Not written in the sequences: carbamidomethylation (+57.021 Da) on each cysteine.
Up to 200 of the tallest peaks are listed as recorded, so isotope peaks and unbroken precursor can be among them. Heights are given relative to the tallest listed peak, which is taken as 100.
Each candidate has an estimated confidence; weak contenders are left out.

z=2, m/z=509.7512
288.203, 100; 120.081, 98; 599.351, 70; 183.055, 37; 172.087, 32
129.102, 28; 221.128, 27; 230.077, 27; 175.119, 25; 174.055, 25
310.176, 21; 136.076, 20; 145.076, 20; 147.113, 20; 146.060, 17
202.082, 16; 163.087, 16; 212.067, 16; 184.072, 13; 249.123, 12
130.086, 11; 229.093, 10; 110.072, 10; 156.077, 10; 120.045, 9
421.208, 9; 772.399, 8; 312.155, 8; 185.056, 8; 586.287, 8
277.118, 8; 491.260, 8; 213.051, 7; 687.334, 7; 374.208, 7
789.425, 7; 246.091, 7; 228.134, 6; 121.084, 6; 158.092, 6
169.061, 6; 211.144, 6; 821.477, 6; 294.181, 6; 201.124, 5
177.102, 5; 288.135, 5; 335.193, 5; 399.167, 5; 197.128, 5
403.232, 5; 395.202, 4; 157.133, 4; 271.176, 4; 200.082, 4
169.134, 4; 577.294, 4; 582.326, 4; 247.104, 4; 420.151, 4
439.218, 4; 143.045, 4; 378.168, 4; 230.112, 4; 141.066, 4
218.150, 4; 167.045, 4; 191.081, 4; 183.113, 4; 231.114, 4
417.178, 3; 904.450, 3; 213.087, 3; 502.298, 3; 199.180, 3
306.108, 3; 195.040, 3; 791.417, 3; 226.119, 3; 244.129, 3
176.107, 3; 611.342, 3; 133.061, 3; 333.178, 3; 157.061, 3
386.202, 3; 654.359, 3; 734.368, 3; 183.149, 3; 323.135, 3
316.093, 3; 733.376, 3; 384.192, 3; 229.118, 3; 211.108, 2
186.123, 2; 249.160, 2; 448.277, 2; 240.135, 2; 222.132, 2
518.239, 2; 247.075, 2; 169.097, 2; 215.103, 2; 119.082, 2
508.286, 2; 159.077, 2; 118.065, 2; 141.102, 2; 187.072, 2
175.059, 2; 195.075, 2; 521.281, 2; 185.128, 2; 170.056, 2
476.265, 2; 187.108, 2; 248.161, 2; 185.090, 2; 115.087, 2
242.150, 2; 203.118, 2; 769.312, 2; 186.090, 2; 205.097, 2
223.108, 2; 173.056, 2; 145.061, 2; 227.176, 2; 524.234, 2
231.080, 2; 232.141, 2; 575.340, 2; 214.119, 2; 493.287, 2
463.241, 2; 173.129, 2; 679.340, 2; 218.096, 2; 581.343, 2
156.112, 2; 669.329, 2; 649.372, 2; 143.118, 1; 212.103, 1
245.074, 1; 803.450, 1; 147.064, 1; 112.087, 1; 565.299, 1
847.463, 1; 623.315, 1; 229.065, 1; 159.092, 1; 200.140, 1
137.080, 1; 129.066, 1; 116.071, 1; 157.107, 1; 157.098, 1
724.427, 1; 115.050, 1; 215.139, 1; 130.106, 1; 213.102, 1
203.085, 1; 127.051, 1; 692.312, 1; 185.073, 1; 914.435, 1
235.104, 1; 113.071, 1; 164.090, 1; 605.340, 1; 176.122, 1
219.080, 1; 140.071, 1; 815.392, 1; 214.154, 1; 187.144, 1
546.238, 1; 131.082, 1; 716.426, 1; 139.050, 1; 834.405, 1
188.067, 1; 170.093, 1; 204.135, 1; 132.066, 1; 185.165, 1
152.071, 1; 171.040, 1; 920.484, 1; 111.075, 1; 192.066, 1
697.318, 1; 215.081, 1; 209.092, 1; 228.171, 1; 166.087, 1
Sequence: NDW(+3.99)PVDIR (good)
Mods: oxidation to kynurenine on W3; Share of listed intensity explained: 28%; Bond coverage: 7 of 7; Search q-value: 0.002; Neutral mass: 1017.488 Da; Stretches of unproven order: none
Interpreted peaks: 288.203 y2, 599.351 y5, 230.077 b2, 175.119 y1, 202.082 a2, 212.067 b2-H2O, 772.399 y6-NH3, 312.155 internal PVD, 213.051 b2-NH3, 789.425 y6, 158.092 y1-NH3, 403.232 y3, 271.176 y2-NH3, 582.326 y5-NH3, 420.151 b3, 904.450 y7, 502.298 y4, 386.202 y3-NH3, 231.080 b2 isotope, 581.343 y5-H2O, 112.087 immonium R-NH3, 159.092 immonium W, 157.107 y1-H2O, 203.085 a2 isotope, 176.122 y1 isotope

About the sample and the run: Organisms in this study: Spodoptera frugiperda and Trichoplusia ni. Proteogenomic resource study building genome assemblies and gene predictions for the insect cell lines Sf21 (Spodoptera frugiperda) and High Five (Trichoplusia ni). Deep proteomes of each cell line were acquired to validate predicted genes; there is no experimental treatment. Conditions of this sample: strain: Sf21; material: cells; extract: tryptic peptides, high pH reversed-phase prefractionated; method: MaxQuant Andromeda peak list, HCD FTMS. Digestion enzyme: trypsin. Where isotope peaks gave a fragment's charge, it was converted to its singly charged m/z.